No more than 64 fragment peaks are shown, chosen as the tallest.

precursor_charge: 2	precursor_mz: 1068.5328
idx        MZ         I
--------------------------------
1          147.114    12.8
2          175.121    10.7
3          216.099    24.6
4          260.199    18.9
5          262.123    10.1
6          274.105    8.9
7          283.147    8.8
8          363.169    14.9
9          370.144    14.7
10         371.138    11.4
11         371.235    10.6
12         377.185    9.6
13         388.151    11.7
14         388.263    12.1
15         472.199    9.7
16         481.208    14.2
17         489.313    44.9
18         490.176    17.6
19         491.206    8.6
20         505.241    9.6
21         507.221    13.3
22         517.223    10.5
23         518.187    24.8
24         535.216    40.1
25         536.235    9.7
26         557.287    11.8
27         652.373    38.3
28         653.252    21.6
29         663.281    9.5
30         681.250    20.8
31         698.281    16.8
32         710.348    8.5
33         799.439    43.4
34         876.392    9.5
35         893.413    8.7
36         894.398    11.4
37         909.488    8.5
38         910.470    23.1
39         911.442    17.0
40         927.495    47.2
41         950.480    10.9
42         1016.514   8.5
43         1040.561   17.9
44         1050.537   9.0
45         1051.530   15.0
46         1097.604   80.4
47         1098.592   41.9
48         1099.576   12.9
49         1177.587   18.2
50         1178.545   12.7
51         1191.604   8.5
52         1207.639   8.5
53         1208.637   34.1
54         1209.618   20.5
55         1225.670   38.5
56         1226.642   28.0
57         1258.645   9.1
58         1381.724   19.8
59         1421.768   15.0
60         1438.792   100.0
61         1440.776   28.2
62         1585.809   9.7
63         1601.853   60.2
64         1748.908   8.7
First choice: GDTNFYGK(fo)QGIQFYTQLK
Chance of being right: 90%
Mods: formylation on K8
Mass error: +8.7 ppm
Intensity explained: 58%
Backbone bonds with an ion: 12 of 17
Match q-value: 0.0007
Measured neutral mass: 2135.051 Da
Residues whose order the peaks leave open: G1-T3, G7-K8, G10-I11, Y14-T15
Annotated peaks: y1 +K 147.114, y2 +L 260.199, y3 +Q 388.263, y5 +YT 652.373, y6 +F 799.439, y7 +Q 927.495, y9 +GI 1097.604, y10 +Q 1225.670, y12 +GK(fo) 1438.792, y13 +Y 1601.853, y14 +F 1748.908, b3 +GDT 274.105, b4 +N 388.151, b5 +F 535.216, b6 +Y 698.281, y3-NH3 371.235, y7-H2O 909.488, y7-NH3 910.470, y10-H2O 1207.639, y10-NH3 1208.637, y12-NH3 1421.768, b5-NH3 518.187, b6-NH3 681.250, a5 507.221, int. TN 216.099, int. TNF 363.169, int. YGK(fo) 377.185, int. YGK(fo)Q 505.241

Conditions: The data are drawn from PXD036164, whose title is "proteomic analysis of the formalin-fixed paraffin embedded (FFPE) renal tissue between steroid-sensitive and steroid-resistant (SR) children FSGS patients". Species sampled: Homo sapiens. Sample conditions: material: kidney biopsy, formalin-fixed paraffin-embedded; clinical group: focal segmental glomerulosclerosis (children). Proteolytic enzyme: trypsin. Instrument: Q Exactive HF; fragmentation: HCD.